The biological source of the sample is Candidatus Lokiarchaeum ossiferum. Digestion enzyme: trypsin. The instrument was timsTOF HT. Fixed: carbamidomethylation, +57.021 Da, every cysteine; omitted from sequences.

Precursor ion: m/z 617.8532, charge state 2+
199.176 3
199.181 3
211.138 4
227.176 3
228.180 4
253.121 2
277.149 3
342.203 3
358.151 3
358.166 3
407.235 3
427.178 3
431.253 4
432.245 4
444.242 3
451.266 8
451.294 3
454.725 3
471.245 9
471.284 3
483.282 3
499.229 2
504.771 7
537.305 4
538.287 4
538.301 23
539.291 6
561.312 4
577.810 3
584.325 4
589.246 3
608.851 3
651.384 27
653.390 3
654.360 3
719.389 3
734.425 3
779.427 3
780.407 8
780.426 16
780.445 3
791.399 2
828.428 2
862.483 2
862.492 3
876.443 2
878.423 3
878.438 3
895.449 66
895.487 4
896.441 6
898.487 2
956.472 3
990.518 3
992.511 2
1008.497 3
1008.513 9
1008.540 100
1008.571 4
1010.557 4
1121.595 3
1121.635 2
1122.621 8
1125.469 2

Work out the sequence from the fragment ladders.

The precursor has m/z 617.8532 and charge 2+, which gives a neutral mass of 1233.692 Da.

With water plus a proton (19.018) as the starting point, the y ladder from the C-terminus reads:
y? 451.266: +432.248 = a stretch of undetermined residues
y? 538.301: +87.035 = S
y? 651.384: +113.083 = L/I
y? 780.426: +129.042 = E
y? 895.449: +115.023 = D
y? 1008.540: +113.091 = L/I
y? 1121.635: +113.095 = L/I
From the last y ion to the whole peptide (MH+): 113.06 = L/I

The b ladder begins at 1.007 (a proton) and is read from the N-terminus:
b2 227.176: +226.169 = perhaps L/I + L/I
b? 584.325: +357.149 = a stretch of undetermined residues

Together the steps give LLLDELS<432.248>, with each open stretch written as its mass. L stands for leucine or isoleucine, which have the same mass.

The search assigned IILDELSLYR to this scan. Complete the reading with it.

432.248 Da is LYR, whose residues add up to 432.249.
The peptide's calculated mass is 1233.697 Da.

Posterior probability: 99%
Peak identities:
451.266 y3
538.301 y4
651.384 y5
780.426 y6
895.449 y7
1008.540 y8
504.771 y8++
1121.635 y9
561.312 y9++
227.176 b2
584.325 b5
878.423 y7-NH3
990.518 y8-H2O
199.181 a2
608.851 precursor-H2O++
342.203 internal-ILD
471.245 internal-ILDE